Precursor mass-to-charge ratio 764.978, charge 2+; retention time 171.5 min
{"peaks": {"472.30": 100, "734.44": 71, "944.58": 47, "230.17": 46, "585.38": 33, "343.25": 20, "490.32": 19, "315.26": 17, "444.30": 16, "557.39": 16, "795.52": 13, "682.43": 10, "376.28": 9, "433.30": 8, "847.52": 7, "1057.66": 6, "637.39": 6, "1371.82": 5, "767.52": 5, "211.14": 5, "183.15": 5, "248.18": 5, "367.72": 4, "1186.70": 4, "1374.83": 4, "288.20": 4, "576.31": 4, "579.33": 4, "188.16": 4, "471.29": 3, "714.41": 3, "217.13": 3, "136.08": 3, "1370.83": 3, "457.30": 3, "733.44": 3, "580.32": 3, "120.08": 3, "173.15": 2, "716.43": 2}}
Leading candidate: [+229.1629]-IEIPLPFGGK[+229.1629]
Estimated confidence: 99%
Not ruled out: n/a
Calculated mass: 1527.9430 Da
Bond coverage: 9 of 9
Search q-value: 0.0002
From protein: Apolipoprotein B-100 (APOB, P04114)
Protein's organism: Homo sapiens
Order not shown by the fragments: none
Explained peaks: 120.08: imm F, 183.15: internal IP-CO, 211.14: internal IP, 230.17: intact tag, 315.26: a1, 343.25: b1, 367.72: y5^2, 376.28: y1, 433.30: y2, 444.30: a2, 472.30: b2, 490.32: y3, 557.39: a3, 585.38: b3, 637.39: y4, 682.43: b4, 734.44: y5, 767.52: a5, 795.52: b5, 847.52: y6, 944.58: y7, 1057.66: y8, 1186.70: y9

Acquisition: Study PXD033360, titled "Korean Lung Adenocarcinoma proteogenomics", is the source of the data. This one is from Homo sapiens. Conditions of this sample: material: lung tissue; clinical group: never-smoker lung adenocarcinoma without EGFR or ALK alteration; extract: tryptic peptides, high-pH reversed-phase fraction, global proteome; fraction: 24. Proteolysis: trypsin. The peptide ions were fragmented by HCD; the mass spectrometer was Q Exactive.